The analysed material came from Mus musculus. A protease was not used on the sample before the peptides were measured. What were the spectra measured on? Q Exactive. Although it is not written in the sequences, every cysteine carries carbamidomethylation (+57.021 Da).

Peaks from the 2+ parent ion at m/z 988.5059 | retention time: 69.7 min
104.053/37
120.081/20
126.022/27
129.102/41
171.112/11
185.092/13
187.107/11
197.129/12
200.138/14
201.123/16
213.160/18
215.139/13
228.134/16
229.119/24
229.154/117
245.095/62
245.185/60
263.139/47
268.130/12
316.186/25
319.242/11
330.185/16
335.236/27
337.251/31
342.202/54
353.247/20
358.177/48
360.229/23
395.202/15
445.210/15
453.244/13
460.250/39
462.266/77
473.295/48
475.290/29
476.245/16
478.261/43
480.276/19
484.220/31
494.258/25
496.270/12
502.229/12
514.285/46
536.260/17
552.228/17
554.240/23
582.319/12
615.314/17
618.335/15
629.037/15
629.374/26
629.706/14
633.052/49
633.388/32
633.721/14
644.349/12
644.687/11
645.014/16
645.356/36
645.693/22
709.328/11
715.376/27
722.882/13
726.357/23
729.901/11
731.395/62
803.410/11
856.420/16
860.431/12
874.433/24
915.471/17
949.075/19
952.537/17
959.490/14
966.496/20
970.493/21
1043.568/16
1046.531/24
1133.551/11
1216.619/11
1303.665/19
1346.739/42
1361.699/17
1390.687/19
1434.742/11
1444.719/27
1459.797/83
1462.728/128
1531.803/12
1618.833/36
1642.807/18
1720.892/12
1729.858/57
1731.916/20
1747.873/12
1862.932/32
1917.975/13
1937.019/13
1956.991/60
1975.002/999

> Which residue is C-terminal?
Leucine or isoleucine, symbol L/I.

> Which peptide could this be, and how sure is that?
1. [Acetyl]-AMISGLSGRKSSTGSPTSPI (prob. 99%)

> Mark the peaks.
104.053	immonium M
229.154	y2
245.095	b2
316.186	y3
330.185	a3
358.177	b3
445.210	b4
484.220	b5-H2O
496.270	y5-H2O
502.229	b5
514.285	y5
615.314	b6
874.433	b18++
915.471	b9
1043.568	b10
1361.699	y14
1444.719	b15-H2O
1462.728	b15
1531.803	y16
1618.833	y17
1642.807	b17-H2O
1729.858	b18-H2O
1731.916	y18
1747.873	b18

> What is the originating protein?
Myosin light chain kinase, smooth muscle (Mylk, Q6PDN3), residues 1784 to 1803 (other genes whose proteins hold it: 1).

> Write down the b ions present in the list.
b2, b3, b4, b5, b6, b9, b10, b15 and b18.

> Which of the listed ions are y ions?
y2, y3, y5, y14, y16, y17 and y18.

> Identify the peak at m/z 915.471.
Assignment for m/z 915.471: b9, i.e. the first 9 residues (AMISGLSGR), charge 1+.